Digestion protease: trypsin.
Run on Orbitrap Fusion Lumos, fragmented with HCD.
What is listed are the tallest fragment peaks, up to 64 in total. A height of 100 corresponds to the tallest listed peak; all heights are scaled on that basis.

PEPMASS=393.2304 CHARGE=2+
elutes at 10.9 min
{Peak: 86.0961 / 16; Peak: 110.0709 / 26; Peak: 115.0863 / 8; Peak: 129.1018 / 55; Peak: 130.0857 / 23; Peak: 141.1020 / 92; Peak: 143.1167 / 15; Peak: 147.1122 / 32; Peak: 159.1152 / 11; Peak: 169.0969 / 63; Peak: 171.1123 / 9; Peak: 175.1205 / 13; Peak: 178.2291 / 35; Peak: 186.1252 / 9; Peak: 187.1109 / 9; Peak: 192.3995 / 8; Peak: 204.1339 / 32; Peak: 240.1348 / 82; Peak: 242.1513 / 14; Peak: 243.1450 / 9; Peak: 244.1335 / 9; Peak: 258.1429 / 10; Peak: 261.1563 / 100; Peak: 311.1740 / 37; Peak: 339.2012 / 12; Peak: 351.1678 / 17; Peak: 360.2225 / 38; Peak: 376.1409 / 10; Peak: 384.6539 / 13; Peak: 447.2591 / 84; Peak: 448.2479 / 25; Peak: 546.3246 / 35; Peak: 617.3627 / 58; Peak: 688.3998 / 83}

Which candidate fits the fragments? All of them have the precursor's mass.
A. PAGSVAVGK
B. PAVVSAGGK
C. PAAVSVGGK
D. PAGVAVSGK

Option C: PAAVSVGGK. Matching the b and y ions to the spectrum gives 5 for A, 6 for B, 11 for C and 5 for D.

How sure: 0.99
Peak assignments: y1+ at 147.1122; y2+ at 204.1339; y3+ at 261.1563; y4+ at 360.2225; y5+ at 447.2591; y6+ at 546.3246; y7+ at 617.3627; y8+ at 688.3998; b2+ at 169.0969; b3+ at 240.1348; b4+ at 339.2012; y1-H2O+ at 129.1018; y1-NH3+ at 130.0857; y2-H2O+ at 186.1252; y2-NH3+ at 187.1109; y3-H2O+ at 243.1450; y3-NH3+ at 244.1335; a2+ at 141.1020; AV-CO internal at 143.1167; AV internal at 171.1123; AAV internal at 242.1513; AVS internal at 258.1429